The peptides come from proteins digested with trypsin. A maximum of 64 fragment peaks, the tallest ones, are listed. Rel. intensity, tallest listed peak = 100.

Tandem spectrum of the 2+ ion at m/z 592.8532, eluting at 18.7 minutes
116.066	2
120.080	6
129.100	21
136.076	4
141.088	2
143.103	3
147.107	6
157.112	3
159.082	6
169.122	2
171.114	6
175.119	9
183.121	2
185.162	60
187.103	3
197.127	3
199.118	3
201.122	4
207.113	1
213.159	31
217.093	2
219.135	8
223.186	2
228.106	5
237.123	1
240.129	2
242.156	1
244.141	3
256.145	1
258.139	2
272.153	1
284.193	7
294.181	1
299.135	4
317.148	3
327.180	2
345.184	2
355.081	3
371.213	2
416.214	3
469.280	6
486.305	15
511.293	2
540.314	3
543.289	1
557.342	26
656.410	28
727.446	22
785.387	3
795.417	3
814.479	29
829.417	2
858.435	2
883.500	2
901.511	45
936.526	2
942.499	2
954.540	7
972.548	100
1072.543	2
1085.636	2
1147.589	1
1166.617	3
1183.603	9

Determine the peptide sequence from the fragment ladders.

The 2+ precursor at m/z 592.8532 corresponds to a neutral mass of 1183.692 Da.

From the C-terminus, the y series, with water plus one proton (19.018) as its origin:
y1 175.119: +156.101 = R
y ion 486.305: +311.186 = a gap, left open
y ion 557.342: +71.037 = A
y ion 656.410: +99.068 = V
y ion 727.446: +71.036 = A
y ion 814.479: +87.033 = S
y ion 901.511: +87.032 = S
y ion 972.548: +71.037 = A
y ion 1085.636: +113.088 = L/I
How far from the last y ion to MH+? 99.06 = V

Reading, N- to C-terminus: VLASSAVA[311.186 Da]R (unresolved stretches are given as masses). Each L may be isoleucine.

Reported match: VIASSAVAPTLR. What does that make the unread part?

Gap 311.186 -> PTL (311.185)
Calculated mass 1183.692 Da; observed 1183.692 Da.

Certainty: 99%
Fragment annotation: 972.548 [y_10+], 185.162 [a_2+], 901.511 [y_9+], 213.159 [b_2+], 814.479 [y_8+], 656.410 [y_6+], 557.342 [y_5+], 727.446 [y_7+], 486.305 [y_4+], 175.119 [y_1+], 954.540 [y_10-H2O+], 469.280 [y_4-NH3+], 171.114 [int AV], 540.314 [y_5-NH3+], 317.148 [int ASSA], 1085.636 [y_11+], 883.500 [y_9-H2O+], 511.293 [b_6-H2O+]